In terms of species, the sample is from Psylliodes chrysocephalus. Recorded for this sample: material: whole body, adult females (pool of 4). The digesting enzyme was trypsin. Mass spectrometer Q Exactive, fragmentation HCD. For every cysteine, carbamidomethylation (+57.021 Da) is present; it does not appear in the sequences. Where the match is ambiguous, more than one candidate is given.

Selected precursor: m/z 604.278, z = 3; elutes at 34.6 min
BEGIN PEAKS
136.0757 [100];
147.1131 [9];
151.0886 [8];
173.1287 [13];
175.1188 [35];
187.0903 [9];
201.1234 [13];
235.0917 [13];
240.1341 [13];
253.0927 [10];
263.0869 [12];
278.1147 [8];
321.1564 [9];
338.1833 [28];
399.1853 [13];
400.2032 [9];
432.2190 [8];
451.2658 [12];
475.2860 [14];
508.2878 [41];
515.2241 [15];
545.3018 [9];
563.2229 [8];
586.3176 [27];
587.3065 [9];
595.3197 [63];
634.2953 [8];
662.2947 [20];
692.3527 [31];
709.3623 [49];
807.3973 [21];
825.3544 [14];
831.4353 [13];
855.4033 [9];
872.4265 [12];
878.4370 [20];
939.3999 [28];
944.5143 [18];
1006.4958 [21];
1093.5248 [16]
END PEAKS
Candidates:
#1 VYHDFYNYNSGIYR [99%]
Mods: none; Molecular formula: C85H111N21O24; Monoisotopic mass: 1809.8111 Da; Matched intensity: 59%; Cleavages seen: 10 of 13; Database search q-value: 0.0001; Protein match: SMB domain-containing protein (PSYICH_LOCUS1891, A0A9P0CIX3); Species: Psylliodes chrysocephalus; Observed mass: 1809.812 Da
Identified fragments:
175.1188,y1+
338.1833,y2+
451.2658,y3+
508.2878,y4+
595.3197,y5+
709.3623,y6+
872.4265,y7+
515.2241,b4+
662.2947,b5+
825.3544,b6+
939.3999,b7+
321.1564,y2-NH3+
855.4033,y7-NH3+
634.2953,a5+
253.0927,int. HD
278.1147,int. YN
563.2229,int. YHDF
136.0757,imm. Y